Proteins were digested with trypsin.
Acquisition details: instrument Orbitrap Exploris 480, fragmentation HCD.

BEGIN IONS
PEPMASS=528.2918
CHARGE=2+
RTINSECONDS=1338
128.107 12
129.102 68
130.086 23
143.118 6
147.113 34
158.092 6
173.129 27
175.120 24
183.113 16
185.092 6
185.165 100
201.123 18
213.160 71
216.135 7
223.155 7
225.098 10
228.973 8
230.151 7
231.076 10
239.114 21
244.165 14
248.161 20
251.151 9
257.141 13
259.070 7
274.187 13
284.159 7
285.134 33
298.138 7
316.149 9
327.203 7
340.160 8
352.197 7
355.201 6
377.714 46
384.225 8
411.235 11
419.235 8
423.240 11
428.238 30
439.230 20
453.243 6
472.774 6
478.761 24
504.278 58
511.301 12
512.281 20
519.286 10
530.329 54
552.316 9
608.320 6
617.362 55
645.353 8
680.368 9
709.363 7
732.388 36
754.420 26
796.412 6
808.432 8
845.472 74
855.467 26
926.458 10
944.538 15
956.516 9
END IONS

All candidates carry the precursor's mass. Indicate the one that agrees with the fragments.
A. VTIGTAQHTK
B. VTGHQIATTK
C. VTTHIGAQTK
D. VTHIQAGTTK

C, peptide VTTHIGAQTK. How many b and y ions does each candidate match? 8 for A, 8 for B, 15 for C and 8 for D.

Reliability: fairly high
Fragment matches:
ion	m/z
y1-H2O	129.102
y1-NH3	130.086
y1	147.113
a2	173.129
b2-H2O	183.113
b2	201.123
y2-H2O	230.151
y2	248.161
b3-H2O	284.159
int. TTH	340.160
int. THI	352.197
y7++	377.714
a4	411.235
y8-H2O++	419.235
y8++	428.238
b4	439.230
int. TTHI	453.243
y9++	478.761
y5	504.278
p-H2O++	519.286
b5	552.316
y6	617.362
b7	680.368
y7	754.420
b8	808.432
y8	855.467
y9	956.516